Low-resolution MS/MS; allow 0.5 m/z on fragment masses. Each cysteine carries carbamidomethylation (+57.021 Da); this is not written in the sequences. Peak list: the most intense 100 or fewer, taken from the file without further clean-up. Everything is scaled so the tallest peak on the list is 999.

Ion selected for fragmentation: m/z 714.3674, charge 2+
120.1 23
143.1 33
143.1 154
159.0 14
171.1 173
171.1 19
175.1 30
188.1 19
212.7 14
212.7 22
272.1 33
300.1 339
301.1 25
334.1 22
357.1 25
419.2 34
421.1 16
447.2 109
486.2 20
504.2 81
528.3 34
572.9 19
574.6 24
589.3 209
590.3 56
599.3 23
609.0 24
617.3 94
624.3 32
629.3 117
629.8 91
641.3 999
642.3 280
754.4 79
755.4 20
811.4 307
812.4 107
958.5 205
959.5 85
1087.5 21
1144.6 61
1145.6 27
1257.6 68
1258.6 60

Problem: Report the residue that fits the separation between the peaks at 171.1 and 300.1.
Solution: The observed gap, 129.0, agrees with the residue mass of glutamate (E), 129.0.

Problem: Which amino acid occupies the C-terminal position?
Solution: K, lysine.

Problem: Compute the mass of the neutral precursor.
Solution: M = (m/z − 1.00728) × 2 = 1426.720 Da.

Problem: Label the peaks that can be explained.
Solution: b10^2 = 641.3, b3 = 300.1, b7 = 811.4, b2 = 171.1, a2 = 143.1, y9^2 = 629.3, b4 = 447.2, b7 13C = 812.4, y4 = 617.3, b5 = 504.2, y9 = 1257.6, y9 13C = 1258.6, a4 = 419.2, a3 = 272.1, y4-18 = 599.3, imm(F) = 120.1, b5-18 = 486.2, imm(W) = 159.0

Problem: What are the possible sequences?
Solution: LGEFGCFKWRK
Conf.: very strong, 98%

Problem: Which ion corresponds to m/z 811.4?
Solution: m/z 811.4 is b7: the first 7 residues (LGEFGCF), charge 1+.

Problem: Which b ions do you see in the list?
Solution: b2, b3, b4, b5, b7 and b10.

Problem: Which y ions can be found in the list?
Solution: y4 and y9.